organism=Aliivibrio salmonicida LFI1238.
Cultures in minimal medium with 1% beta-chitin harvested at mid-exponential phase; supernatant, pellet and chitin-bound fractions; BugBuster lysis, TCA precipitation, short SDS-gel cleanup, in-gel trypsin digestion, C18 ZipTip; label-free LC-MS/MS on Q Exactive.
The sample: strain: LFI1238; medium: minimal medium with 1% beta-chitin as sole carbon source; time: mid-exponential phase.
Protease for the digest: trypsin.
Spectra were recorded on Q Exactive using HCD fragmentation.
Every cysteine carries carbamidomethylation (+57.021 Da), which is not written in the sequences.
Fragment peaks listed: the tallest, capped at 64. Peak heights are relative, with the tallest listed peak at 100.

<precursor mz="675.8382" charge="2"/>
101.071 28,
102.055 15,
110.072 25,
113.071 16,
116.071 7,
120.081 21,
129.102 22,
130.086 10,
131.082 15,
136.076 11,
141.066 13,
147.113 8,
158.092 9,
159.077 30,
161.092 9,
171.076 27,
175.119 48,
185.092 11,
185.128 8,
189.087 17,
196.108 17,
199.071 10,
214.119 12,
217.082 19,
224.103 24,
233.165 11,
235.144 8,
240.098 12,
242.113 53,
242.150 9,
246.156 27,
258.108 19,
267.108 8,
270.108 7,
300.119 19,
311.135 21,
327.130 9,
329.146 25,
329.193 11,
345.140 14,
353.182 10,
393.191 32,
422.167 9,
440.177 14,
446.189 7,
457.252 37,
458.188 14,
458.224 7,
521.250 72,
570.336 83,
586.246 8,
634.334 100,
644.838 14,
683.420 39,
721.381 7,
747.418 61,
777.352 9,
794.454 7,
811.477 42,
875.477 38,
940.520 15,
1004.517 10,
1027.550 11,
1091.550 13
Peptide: GTTSEQIIQM(ox)AR
Match confidence: secure
Monoisotopic mass: 1349.6609 Da | Error: +0.7 ppm | Bonds covered: 10 of 11 | Protein: Amidophosphoribosyltransferase (purF, B6EIX1) | Residues the ladder does not order: G1-T2
Fragment matches:
101.071 28 = imm(Q),
102.055 15 = imm(E),
110.072 25 = ?,
113.071 16 = ?,
116.071 7 = ?,
120.081 21 = ?,
129.102 22 = ?,
130.086 10 = ?,
131.082 15 = a2,
136.076 11 = ?,
141.066 13 = b2-H2O,
147.113 8 = ?,
158.092 9 = y1-NH3,
159.077 30 = b2,
161.092 9 = internal TS-CO,
171.076 27 = internal TS-H2O,
175.119 48 = y1,
185.092 11 = ?,
185.128 8 = ?,
189.087 17 = internal TS,
196.108 17 = ?,
199.071 10 = internal SE-H2O,
214.119 12 = ?,
217.082 19 = internal SE,
224.103 24 = ?,
233.165 11 = ?,
235.144 8 = ?,
240.098 12 = internal EQ-H2O,
242.113 53 = b3-H2O,
242.150 9 = internal QI,
246.156 27 = y2,
258.108 19 = internal EQ,
267.108 8 = ?,
270.108 7 = ?,
300.119 19 = ?,
311.135 21 = ?,
327.130 9 = internal SEQ-H2O,
329.146 25 = b4-H2O,
329.193 11 = y3-CH4SO,
345.140 14 = internal SEQ,
353.182 10 = ?,
393.191 32 = y3,
422.167 9 = ?,
440.177 14 = ?,
446.189 7 = internal TSEQ,
457.252 37 = y4-CH4SO,
458.188 14 = b5-H2O,
458.224 7 = internal SEQI,
521.250 72 = y4,
570.336 83 = y5-CH4SO,
586.246 8 = b6-H2O,
634.334 100 = y5,
644.838 14 = ?,
683.420 39 = y6-CH4SO,
721.381 7 = ?,
747.418 61 = y6,
777.352 9 = ?,
794.454 7 = ?,
811.477 42 = y7-CH4SO,
875.477 38 = y7,
940.520 15 = y8-CH4SO,
1004.517 10 = y8,
1027.550 11 = y9-CH4SO,
1091.550 13 = y9